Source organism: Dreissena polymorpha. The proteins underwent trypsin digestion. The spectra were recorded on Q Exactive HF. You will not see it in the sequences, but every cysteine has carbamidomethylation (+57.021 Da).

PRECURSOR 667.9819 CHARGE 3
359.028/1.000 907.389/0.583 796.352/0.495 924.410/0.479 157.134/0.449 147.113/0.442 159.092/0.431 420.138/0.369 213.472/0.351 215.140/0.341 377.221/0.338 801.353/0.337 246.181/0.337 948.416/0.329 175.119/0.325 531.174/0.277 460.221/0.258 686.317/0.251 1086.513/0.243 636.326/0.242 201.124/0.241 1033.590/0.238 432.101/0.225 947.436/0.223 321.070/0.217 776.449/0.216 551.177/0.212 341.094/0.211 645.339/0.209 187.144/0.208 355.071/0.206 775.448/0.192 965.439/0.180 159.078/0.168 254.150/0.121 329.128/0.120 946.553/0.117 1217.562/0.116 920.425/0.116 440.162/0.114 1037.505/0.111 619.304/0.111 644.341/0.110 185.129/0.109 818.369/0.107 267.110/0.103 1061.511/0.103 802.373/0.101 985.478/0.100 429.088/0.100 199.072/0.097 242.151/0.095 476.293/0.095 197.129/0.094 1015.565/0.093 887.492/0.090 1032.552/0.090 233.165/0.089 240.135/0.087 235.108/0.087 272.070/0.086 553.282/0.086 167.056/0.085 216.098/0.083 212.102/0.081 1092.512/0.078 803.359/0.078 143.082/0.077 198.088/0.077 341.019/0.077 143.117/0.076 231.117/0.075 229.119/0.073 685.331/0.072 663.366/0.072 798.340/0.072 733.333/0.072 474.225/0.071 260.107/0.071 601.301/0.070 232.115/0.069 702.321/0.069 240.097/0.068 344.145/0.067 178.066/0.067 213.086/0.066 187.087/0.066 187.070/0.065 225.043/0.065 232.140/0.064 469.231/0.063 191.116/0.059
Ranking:
#1 QSMKLDDFIQCCVMVK [very strong]
Modified residues: only the fixed ones | Chemical formula: C84H140N22O26S4 | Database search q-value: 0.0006 | Neutral mass: 2000.924 Da | Order taken from the database: Q1-S2, M3-D7
Ions assigned:
- y1, 147.113
- y2, 246.181
- y3, 377.221
- y4, 476.293
- y5, 636.326
- y6, 796.352
- y7, 924.410
- y8, 1037.505
- b2, 216.098
- b7, 818.369
- b8, 965.439
- y7-NH3, 907.389
- b2-H2O, 198.088
- b2-NH3, 199.072
- b3-H2O, 329.128
- b4-H2O++, 229.119
- b6-H2O, 685.331
- b6-NH3, 686.317
- b7-NH3, 801.353
- b8-H2O, 947.436
- b8-NH3, 948.416
- int(LDD), 344.145
- int(CCV), 420.138
- int(CCVM), 551.177